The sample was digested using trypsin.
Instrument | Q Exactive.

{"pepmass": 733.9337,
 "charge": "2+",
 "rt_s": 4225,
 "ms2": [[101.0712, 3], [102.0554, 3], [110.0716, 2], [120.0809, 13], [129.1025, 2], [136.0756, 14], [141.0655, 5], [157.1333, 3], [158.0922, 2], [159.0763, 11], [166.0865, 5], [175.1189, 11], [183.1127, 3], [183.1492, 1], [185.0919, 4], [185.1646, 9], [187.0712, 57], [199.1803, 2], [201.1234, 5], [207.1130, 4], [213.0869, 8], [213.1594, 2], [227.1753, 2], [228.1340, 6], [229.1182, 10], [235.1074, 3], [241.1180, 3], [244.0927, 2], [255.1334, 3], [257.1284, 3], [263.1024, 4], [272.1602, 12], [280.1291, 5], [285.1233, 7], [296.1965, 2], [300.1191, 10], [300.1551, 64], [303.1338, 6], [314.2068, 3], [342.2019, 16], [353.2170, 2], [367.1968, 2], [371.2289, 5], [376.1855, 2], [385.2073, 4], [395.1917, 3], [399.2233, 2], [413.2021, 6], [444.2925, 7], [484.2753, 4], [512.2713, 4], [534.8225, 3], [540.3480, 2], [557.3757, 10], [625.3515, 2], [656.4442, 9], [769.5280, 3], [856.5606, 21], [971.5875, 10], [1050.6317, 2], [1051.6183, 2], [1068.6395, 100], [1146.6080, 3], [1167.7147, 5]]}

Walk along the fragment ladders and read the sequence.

For precursor m/z 733.9337 and charge 2+: neutral mass 1465.853 Da.

The y ions, taken from the C-terminus, build up from water plus a proton (19.018):
y1 175.1189: +156.1011 = R
y 444.2925: +269.1736 = tentatively L/I + R, order unknown
y 557.3757: +113.0832 = L/I
y 656.4442: +99.0685 = V
y 769.5280: +113.0838 = L/I
y 856.5606: +87.0326 = S
y 971.5875: +115.0269 = D
y 1068.6395: +97.0520 = P
y 1167.7147: +99.0752 = V
The whole peptide (MH+) lies 299.15 above the last y ion, matching tentatively L/I + W, order unknown

Take a proton (1.007) as the start and read the b series from the N-terminus:
b 187.0712: +186.0639 = tentatively W, or A + D, or E + G, order unknown
b 300.1551: +113.0839 = L/I
b 399.2233: +99.0682 = V

That gives <gap 186.0639>LVPDSLVL<gap 269.1736>R; these steps do not settle the rest. I and L are not distinguished.

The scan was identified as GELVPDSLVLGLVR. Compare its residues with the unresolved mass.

Gap 186.0639 -> GE (186.064)
Gap 269.1736 -> GLV (269.174)
The whole peptide comes to 1465.850 Da, against 1465.853 measured.

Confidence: 99%
Fragment assignments:
  102.0554 immonium E
  158.0922 y1-NH3
  159.0763 a2
  175.1189 y1
  183.1127 SL-H2O internal
  185.0919 PD-CO internal
  185.1646 LV-CO internal
  187.0712 b2
  201.1234 SL internal
  213.0869 PD internal
  213.1594 LV internal
  272.1602 a3
  300.1191 PDS internal
  300.1551 b3
  342.2019 ELV internal
  371.2289 a4
  399.2233 b4
  413.2021 PDSL internal
  444.2925 y4
  512.2713 PDSLV internal
  534.8225 y10++
  540.3480 y5-NH3
  557.3757 y5
  625.3515 PDSLVL internal
  656.4442 y6
  769.5280 y7
  856.5606 y8
  971.5875 y9
  1050.6317 y10-H2O
  1051.6183 y10-NH3
  1068.6395 y10
  1167.7147 y11